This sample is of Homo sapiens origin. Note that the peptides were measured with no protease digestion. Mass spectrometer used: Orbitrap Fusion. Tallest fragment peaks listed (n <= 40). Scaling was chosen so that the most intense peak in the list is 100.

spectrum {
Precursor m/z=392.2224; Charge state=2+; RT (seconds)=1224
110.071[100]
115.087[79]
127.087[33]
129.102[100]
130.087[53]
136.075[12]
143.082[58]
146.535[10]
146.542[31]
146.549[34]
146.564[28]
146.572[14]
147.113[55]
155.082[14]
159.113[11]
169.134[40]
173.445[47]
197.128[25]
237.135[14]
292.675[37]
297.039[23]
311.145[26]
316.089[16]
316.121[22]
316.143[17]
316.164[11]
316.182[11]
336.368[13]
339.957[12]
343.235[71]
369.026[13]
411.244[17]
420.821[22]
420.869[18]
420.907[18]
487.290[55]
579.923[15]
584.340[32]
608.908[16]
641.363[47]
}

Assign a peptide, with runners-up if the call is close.
AAGPGSPVK, 0.99

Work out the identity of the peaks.
y(1) 147.113, y(3) 343.235, y(5) 487.290, y(6) 584.340, y(6)(2+) 292.675, y(7) 641.363, b(2) 143.082, y(1)-18 129.102, y(1)-17 130.087, a(2) 115.087

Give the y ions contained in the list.
y1, y3, y5, y6 and y7.

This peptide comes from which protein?
Homeobox protein SIX5 (SIX5, Q8N196), residues 498 to 506.